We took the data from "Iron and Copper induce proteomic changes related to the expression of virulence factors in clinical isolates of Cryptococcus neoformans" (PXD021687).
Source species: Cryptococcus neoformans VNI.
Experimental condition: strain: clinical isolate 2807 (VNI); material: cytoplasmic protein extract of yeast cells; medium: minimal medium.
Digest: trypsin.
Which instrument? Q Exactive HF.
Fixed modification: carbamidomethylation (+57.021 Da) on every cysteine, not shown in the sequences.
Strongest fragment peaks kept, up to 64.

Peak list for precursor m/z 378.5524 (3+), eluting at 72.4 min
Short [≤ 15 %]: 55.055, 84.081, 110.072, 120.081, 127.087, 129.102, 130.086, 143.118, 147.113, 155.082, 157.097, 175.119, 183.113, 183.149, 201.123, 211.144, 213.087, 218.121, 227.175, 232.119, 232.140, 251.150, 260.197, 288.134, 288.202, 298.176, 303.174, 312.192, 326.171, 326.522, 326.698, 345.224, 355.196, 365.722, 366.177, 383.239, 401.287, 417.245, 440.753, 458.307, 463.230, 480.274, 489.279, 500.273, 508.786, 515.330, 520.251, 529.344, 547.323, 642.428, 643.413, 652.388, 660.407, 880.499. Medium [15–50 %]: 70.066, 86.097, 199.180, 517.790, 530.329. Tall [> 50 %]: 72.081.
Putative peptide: VGPN[Deamidated]LHGLIGR (confident)
Mods: deamidation on N4; Chemical formula: C50H84N16O14; Precursor error: +0.1 ppm; Explained intensity: 77%; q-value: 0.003; Protein match: Cytochrome c (CNAG_00716, J9VHI6); Residues the ladder does not order: none
Labelled peaks:
175.119	y1+
232.140	y2+
345.224	y3+
458.307	y4+
515.330	y5+
652.388	y6+
326.698	y6++
383.239	y7++
880.499	y8+
440.753	y8++
489.279	y9++
326.522	y9+++
517.790	y10++
157.097	b2+
480.274	b10++
129.102	a2+
127.087	internal-GP-CO
155.082	internal-GP
199.180	internal-LI-CO
213.087	internal-PN[Deamidated]
227.175	internal-LI
251.150	internal-LH
326.171	internal-PN[Deamidated]L
366.177	internal-N[Deamidated]LH
463.230	internal-PN[Deamidated]LH
520.251	internal-PN[Deamidated]LHG
70.066	imm P
72.081	imm V
86.097	imm L/I
110.072	imm H